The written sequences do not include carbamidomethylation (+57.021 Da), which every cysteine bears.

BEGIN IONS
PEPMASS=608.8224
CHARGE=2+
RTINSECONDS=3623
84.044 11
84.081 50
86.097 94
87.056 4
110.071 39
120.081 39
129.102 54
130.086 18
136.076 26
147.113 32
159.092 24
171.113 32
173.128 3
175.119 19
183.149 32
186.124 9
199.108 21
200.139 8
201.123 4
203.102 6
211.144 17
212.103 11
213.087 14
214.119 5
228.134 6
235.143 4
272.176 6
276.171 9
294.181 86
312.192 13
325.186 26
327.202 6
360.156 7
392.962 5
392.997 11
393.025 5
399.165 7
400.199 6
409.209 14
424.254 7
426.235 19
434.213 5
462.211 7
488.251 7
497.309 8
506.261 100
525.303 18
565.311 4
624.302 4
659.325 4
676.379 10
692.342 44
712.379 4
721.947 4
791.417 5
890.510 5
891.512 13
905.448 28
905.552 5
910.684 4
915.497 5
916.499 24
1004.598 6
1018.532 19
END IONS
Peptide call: TPLNVWPDFK
Estimated confidence: 99%
Modified residues: none
Molecular formula: C59H85N13O15
Theoretical neutral mass: 1215.6288 Da
Matched intensity: 78%
Bonds covered: 8 of 9
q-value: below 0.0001
Neutral mass: 1215.630 Da
Peak assignments: {"84.08": "imm K-NH3", "86.10": "imm L/I", "87.06": "imm N", "120.08": "imm F", "129.10": "y_1-H2O", "130.09": "y_1-NH3", "147.11": "y_1", "159.09": "imm W", "171.11": "a_2", "183.15": "int PL-CO", "186.12": "int NV-CO", "199.11": "b_2", "200.14": "int LN-CO", "211.14": "int PL", "213.09": "int PD", "214.12": "int NV", "228.13": "int LN", "276.17": "y_2-H2O", "294.18": "y_2", "312.19": "b_3", "325.19": "int PLN", "327.20": "int LNV", "360.16": "int PDF", "399.17": "int WPD", "400.20": "int NVW", "409.21": "y_3", "424.25": "int PLNV", "426.24": "b_4", "488.25": "y_4-H2O", "497.31": "a_5", "506.26": "y_4", "525.30": "b_5", "692.34": "y_5", "791.42": "y_6", "905.45": "y_7", "1018.53": "y_8"}

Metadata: The sample is from Schistosoma mansoni. Sample details: material: esophageal fragment; time: adult, 45 days after mouse infection. Proteins were proteolysed with trypsin.